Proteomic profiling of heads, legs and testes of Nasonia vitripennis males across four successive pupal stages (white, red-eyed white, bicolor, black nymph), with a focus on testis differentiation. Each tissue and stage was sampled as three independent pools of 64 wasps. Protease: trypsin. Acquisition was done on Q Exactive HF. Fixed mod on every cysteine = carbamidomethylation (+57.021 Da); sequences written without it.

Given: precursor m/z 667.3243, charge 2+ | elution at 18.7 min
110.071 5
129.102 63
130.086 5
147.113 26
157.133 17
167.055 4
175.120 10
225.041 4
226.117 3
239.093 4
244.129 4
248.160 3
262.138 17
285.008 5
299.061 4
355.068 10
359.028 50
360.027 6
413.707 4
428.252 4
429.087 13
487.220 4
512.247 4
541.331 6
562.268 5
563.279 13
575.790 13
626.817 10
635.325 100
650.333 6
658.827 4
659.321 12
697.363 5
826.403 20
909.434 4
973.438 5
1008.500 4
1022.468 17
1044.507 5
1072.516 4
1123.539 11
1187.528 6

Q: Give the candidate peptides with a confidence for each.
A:
- RPNESLEM[Oxidation]VDK | confident, 99%

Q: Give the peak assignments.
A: y1-H2O = 129.10, y1-NH3 = 130.09, y1 = 147.11, y2-H2O = 244.13, y2 = 262.14, b7++ = 413.71, b8++ = 487.22, p-CH4SO++ = 635.33, b6 = 697.36, b7 = 826.40, b8-CH4SO = 909.43, b8 = 973.44, a9 = 1044.51, b9 = 1072.52, b10-CH4SO = 1123.54, b10 = 1187.53

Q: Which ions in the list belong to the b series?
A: b6, b7, b8, b9 and b10.

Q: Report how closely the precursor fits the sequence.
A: Theoretical m/z 667.3245; mass error -0.2 ppm.

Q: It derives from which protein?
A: Uncharacterized protein (A0A7M7TCT7), residues 1086 to 1096.